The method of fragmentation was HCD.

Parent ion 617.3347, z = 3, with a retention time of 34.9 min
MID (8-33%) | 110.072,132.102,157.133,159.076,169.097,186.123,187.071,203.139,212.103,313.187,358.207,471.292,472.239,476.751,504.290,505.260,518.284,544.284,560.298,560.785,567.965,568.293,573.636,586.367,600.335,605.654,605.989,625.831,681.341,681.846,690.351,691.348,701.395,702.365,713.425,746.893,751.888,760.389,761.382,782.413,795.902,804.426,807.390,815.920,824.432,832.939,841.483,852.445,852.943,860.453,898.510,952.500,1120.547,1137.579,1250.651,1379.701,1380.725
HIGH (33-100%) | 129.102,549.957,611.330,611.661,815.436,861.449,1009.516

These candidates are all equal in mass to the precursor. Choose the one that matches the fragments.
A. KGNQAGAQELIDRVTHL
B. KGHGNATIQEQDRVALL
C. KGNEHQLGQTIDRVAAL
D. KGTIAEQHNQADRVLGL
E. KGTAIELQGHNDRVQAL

Option E: KGTAIELQGHNDRVQAL. b and y ions matched: 5 for A, 4 for B, 6 for C, 11 for D and 27 for E.

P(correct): 99%
Annotated peaks: [(110.072, "imm. H"), (132.102, "y1"), (159.076, "int(GT)"), (169.097, "b2-NH3"), (186.123, "b2"), (203.139, "y2"), (313.187, "y3-H2O"), (358.207, "b4"), (471.292, "b5"), (476.751, "y8++"), (505.260, "y9++"), (518.284, "b10++"), (560.785, "y10-NH3++"), (586.367, "y5"), (600.335, "b6"), (611.330, "p-H2O+++"), (611.661, "p-NH3+++"), (625.831, "y11++"), (681.341, "y12-H2O++"), (681.846, "y12-NH3++"), (690.351, "y12++"), (701.395, "y6"), (702.365, "b13-NH3++"), (713.425, "b7"), (746.893, "y13++"), (751.888, "b14-NH3++"), (782.413, "y14++"), (815.436, "y7"), (815.920, "b15-NH3++"), (824.432, "b15++"), (832.939, "y15++"), (841.483, "b8"), (852.445, "y16-H2O++"), (852.943, "y16-NH3++"), (861.449, "y16++"), (898.510, "b9"), (952.500, "y8"), (1009.516, "y9"), (1120.547, "y10-NH3"), (1137.579, "y10"), (1250.651, "y11"), (1379.701, "y12")]